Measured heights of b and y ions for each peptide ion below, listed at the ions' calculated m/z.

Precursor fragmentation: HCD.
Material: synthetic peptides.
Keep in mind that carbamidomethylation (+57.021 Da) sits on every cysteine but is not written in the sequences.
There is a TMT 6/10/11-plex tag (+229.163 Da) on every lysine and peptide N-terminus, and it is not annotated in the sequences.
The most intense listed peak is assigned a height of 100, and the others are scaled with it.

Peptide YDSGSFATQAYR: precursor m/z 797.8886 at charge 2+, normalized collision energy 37
175.119 91 y1
338.182 14 y2
393.234 32 b1
409.219 14 y3
508.260 100 b2
537.278 10 y4
595.292 16 b3
638.326 11 y5
652.314 19 b4
709.363 14 y6
739.346 63 b5
856.431 11 y7
886.414 54 b6
943.463 7 y8
957.452 45 b7
1000.485 17 y9
1058.499 23 b8
1087.517 96 y10
1186.558 19 b9
1202.544 34 y11
1257.595 9 b10

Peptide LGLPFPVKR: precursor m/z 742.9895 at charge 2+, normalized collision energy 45
175.119 49 y1
343.254 42 b1
400.276 100 b2
513.360 42 b3
532.377 7 y2
610.413 5 b4
728.498 16 y4
757.481 12 b5
875.566 4 y5
972.619 30 y6
1085.703 3 y7
1142.725 12 y8

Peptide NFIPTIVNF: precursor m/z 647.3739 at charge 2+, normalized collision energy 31
166.086 6 y1
280.129 16 y2
344.213 3 b1
379.198 3 y3
491.282 23 b2
492.282 3 y4
604.366 100 b3
690.382 2 y6
701.418 2 b4
802.466 64 b5
803.466 15 y7
915.550 56 b6
1014.619 23 b7
1128.661 2 b8

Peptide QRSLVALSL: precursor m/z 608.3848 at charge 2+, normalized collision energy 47
132.102 63 y1
219.134 74 y2
332.218 2 y3
357.727 81 b4++
358.229 58 b1
407.261 100 b5++
442.779 65 b6++
499.321 8 b7++
514.330 13 b2
542.837 2 b8++
601.362 13 b3
702.440 3 y7
714.446 32 b4
813.514 38 b5
858.541 6 y8
884.552 25 b6
997.636 1 b7

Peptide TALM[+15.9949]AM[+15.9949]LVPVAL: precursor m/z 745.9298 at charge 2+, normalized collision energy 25
203.139 5 y2
302.207 2 y3
399.260 100 y4
498.329 3 y5
515.339 2 b3
662.374 3 b4
733.412 5 b5
880.447 13 b6
993.531 19 b7
1092.599 93 b8

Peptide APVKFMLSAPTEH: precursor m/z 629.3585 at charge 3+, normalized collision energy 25
156.077 91 y1
285.119 13 y2
301.207 11 b1
386.167 2 y3
427.797 5 b4++
483.220 25 y4
501.331 5 b5++
554.257 4 y5
566.851 13 b6++
641.289 5 y6
666.909 18 b8++
702.428 73 b9++
793.434 13 y12++
801.478 25 b11++
865.999 100 b12++

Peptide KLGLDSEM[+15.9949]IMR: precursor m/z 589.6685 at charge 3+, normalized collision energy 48
175.119 81 y1
294.218 22 b1++
306.159 9 y2
350.760 11 b2++
379.270 22 b3++
419.243 10 y3
435.812 11 b4++
493.326 100 b5++
536.842 29 b6++
601.363 37 b7++
731.423 2 b9++
757.534 3 b3
985.645 4 b5

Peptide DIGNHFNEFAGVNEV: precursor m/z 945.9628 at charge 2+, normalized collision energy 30
247.129 1 y2
345.197 12 b1
361.172 8 y3
458.281 4 b2
514.262 35 b7++
517.262 2 y5
578.783 100 b8++
588.299 3 y6
629.346 18 b4
652.317 61 b9++
687.836 55 b10++
716.346 98 b11++
717.326 1 y13++
735.367 2 y7
765.881 22 b12++
766.405 34 b5
822.902 18 b13++
887.423 18 b14++
913.473 16 b6
1027.516 8 b7
1156.558 11 b8
1303.627 10 b9
1374.664 8 b10
1431.685 4 b11
1530.754 3 b12

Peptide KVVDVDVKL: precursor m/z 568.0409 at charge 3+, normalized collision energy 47
294.218 51 b1++
294.718 11 y3++
343.752 30 b2++
393.286 16 b3++
450.800 100 b4++
489.360 34 y2
500.334 4 b5++
557.847 77 b6++
558.347 41 y8++
587.428 27 b1
588.428 43 y3
607.381 3 b7++
686.497 7 b2
703.455 14 y4
785.565 5 b3
802.524 12 y5
900.592 17 b4
917.551 7 y6
999.660 3 b5
1016.619 4 y7
1114.687 17 b6
1115.687 11 y8
1213.756 2 b7

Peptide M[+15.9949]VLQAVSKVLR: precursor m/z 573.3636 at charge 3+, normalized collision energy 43
175.119 100 y1
288.203 9 y2
372.768 5 y4++
377.206 9 b1
387.271 7 y3
416.284 5 y5++
465.819 6 y6++
476.274 15 b2
501.337 12 y7++
565.366 14 y8++
589.358 9 b3
621.908 23 y9++
666.410 3 b8++
671.443 23 y10++
715.944 2 b9++
717.417 6 b4
744.529 3 y4
772.486 2 b10++
788.454 3 b5
831.561 12 y5
930.630 7 y6
1001.667 12 y7
1129.725 11 y8
1242.810 4 y9

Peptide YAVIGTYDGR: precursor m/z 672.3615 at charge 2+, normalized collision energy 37
175.119 19 y1
232.140 100 y2
306.143 3 y5++
347.167 4 y3
393.234 33 b1
464.271 53 b2
510.231 2 y4
563.339 37 b3
611.278 2 y5
668.300 5 y6
676.423 8 b4

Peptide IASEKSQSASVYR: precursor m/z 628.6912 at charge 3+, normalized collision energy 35
175.119 93 y1
338.182 13 y2
343.254 40 b1
414.291 20 b2
494.316 27 b5++
537.832 13 b6++
595.320 7 y5
601.861 20 b7++
627.854 33 y9++
630.366 13 b4
645.377 27 b8++
680.895 33 b9++
682.352 13 y6
724.411 100 b10++
735.891 33 y11++
771.410 87 y12++
773.946 53 b11++
810.410 13 y7
855.477 47 b12++
897.442 13 y8